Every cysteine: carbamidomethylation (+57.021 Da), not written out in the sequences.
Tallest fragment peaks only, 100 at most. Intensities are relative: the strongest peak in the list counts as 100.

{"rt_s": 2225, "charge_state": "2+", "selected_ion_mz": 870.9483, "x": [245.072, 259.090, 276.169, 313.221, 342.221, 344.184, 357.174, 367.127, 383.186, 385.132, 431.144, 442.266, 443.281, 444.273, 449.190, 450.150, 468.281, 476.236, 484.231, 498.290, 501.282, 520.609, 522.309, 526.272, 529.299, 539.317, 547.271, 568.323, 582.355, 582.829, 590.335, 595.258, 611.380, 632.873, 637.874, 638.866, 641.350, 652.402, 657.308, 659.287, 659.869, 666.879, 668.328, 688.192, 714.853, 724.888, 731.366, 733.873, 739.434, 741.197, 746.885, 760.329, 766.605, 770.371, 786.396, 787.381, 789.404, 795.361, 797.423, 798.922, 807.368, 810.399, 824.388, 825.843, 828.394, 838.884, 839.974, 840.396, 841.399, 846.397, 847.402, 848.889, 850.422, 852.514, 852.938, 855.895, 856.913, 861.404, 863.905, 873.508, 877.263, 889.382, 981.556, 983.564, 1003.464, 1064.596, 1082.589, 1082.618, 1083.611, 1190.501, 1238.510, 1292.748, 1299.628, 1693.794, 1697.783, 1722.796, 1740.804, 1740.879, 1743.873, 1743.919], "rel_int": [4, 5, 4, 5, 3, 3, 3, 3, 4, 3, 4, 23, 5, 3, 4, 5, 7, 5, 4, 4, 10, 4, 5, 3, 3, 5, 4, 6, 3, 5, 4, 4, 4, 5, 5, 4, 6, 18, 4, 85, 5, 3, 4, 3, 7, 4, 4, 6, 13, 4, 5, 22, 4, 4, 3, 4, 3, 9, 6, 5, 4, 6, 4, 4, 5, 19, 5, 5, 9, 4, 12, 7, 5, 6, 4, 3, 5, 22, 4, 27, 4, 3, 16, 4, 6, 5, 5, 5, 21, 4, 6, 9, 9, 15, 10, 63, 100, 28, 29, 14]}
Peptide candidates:
  IAKEPISLETPIGDEE: confident
Calculated monoisotopic mass: 1739.8829 Da
Error: -0.5 ppm
Explained intensity: 33%
Backbone bonds with an ion: 11 of 15
From protein: RNA polymerase sigma factor RpoD (rpoD, P52324)
Position in protein: 539-554
Taxon: Caulobacter vibrioides
Ions assigned: y2-H2O at 259.09, b3 at 313.22, LET internal at 344.18, y4-H2O at 431.14, b4 at 442.27, KEPI internal at 468.28, b5 at 539.32, b11²⁺ at 590.34, b12-H2O²⁺ at 637.87, PISLET internal at 641.35, b6 at 652.40, y6 at 659.29, b13-NH3²⁺ at 666.88, b7 at 739.43, y7 at 760.33, y14-NH3²⁺ at 770.37, b15²⁺ at 797.42, b8 at 852.51, y8 at 889.38, b9 at 981.56, b10-H2O at 1064.60, b10 at 1082.62, b12 at 1292.75, y12 at 1299.63, p at 1740.88

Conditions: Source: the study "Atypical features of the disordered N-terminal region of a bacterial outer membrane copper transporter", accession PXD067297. The sample is from Caulobacter vibrioides NA1000. Sample conditions: strain: NA1000; medium: PYE. Enzymatic digestion was performed using trypsin. Mass spectrometer: timsTOF Pro.